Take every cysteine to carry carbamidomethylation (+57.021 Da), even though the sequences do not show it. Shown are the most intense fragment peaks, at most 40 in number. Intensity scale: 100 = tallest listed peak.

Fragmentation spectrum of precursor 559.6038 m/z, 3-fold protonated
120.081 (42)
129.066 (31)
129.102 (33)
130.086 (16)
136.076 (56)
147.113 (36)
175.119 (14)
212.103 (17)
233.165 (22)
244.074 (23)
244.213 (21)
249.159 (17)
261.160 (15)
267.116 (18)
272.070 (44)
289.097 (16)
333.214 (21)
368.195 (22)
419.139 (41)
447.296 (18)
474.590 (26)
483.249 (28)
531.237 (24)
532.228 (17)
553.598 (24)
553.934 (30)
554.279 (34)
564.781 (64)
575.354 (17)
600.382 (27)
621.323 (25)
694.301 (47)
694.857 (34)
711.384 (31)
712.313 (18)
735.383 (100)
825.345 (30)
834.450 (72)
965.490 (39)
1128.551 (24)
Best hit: QCFLYMVCQTAKK
Reliability: secure
Modifications: only the fixed ones
Formula: C73H117N19O20S3
Theoretical neutral mass: 1675.7884 Da
Precursor error: +0.7 ppm
Protein's organism: Mus musculus
Assigned peaks:
m/z 120.08: imm(F)
m/z 129.10: y1-H2O
m/z 130.09: y1-NH3
m/z 136.08: imm(Y)
m/z 147.11: y1
m/z 233.17: internal FL-CO
m/z 261.16: internal FL
m/z 272.07: b2-NH3
m/z 289.10: b2
m/z 368.20: y6++
m/z 419.14: b3-NH3
m/z 447.30: y4
m/z 483.25: y8++
m/z 531.24: b4-H2O
m/z 532.23: b4-NH3
m/z 553.60: prec-H2O+++
m/z 553.93: prec-H2O+++ isotope
m/z 564.78: y9++
m/z 575.35: y5
m/z 621.32: y10++
m/z 694.30: b5-H2O
m/z 694.86: y11++
m/z 712.31: b5
m/z 735.38: y6
m/z 825.35: b6-H2O
m/z 834.45: y7
m/z 965.49: y8
m/z 1128.55: y9

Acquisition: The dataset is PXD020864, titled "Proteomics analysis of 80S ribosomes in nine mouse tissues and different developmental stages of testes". The sample under study is from Mus musculus. Conditions of this sample: material: kidney; time: adult; extract: 80S ribosome (monosome) proteins. The peptides come from proteins digested with trypsin. Note that the data were acquired on Orbitrap Fusion Lumos with HCD fragmentation.